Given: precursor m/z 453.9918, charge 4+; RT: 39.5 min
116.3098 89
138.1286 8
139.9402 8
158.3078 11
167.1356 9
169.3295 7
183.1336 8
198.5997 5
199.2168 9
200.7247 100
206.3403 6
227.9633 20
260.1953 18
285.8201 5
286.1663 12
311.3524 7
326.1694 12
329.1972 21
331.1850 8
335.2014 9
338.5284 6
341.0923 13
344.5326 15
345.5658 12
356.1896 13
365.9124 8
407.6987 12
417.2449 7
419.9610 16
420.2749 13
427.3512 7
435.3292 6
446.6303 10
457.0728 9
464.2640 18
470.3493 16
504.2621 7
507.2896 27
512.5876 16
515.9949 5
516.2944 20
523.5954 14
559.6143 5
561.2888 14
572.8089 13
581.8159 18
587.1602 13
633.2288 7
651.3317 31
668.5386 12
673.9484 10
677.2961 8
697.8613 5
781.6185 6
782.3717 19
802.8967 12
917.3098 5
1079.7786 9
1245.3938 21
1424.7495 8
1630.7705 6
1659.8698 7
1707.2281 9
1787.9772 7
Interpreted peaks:
260.1953: y2 +IK
504.2621: y4 +ED
651.3317: y5 +F
326.1694: y5(2+)
782.3717: y6 +M
417.2449: b7(2+)
516.2944: b9(2+) +PT
581.8159: b10(2+) +M
507.2896: b9-H2O(2+)
572.8089: b10-H2O(2+)
Leading candidate: LLDHILQPTMFEDIK
Est. probability: 0.65
Close rivals: anything else [0.35]
Precursor neutral mass: 1811.938 Da

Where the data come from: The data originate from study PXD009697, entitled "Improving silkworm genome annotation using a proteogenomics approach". Organism(s): Bombyx mori. Digestion enzyme: trypsin. Acquired on LTQ Orbitrap.